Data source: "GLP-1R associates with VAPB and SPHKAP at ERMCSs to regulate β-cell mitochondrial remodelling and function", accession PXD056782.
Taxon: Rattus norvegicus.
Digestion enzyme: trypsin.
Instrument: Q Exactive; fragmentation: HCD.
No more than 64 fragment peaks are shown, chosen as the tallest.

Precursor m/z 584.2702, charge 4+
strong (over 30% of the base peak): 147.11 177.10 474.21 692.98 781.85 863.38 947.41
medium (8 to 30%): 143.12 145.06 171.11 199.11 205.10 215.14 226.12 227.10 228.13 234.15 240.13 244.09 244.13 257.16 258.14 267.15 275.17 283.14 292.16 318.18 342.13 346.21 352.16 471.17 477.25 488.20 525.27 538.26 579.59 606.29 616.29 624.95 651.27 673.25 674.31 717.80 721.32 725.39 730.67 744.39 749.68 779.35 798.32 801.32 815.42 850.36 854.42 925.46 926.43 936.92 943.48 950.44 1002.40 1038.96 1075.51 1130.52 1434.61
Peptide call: SGLGFFYKDEDKPEDEMAQK [confident, 99%]
PTMs: none
Formula: C103H152N24O36S
Error: -0.2 ppm
Bond coverage: 16 of 19
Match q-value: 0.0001
Protein: Calmodulin regulated spectrin-associated protein family, member 3 (Camsap3, A0A8I6AHT4)
Location: 910-929
Taxon: Rattus norvegicus
Stretches of unproven order: G4-F5, D9-D11
Labelled peaks: internal GL-CO 143.12, b2+ 145.06, y1+ 147.11, internal GL 171.11, internal GF-CO 177.10, internal PE-CO 199.11, internal GF 205.10, internal PE 227.10, internal GLG 228.13, b3-H2O+ 240.13, internal KD 244.13, y2-H2O+ 257.16, b3+ 258.14, y2+ 275.17, internal YK 292.16, internal LGF 318.18, internal PED 342.13, y3+ 346.21, internal GFF 352.16, internal PEDE 471.17, y8++ 474.21, y4+ 477.25, internal KDED 488.20, y9++ 538.26, y5+ 606.29, y15+++ 624.95, internal PEDEMA 673.25, y17+++ 692.98, y12++ 717.80, y6+ 721.32, y18+++ 730.67, y19+++ 749.68, y13++ 781.85, y7+ 850.36, y14++ 863.38, y15++ 936.92, y8+ 947.41, y17++ 1038.96, y9+ 1075.51, y12+ 1434.61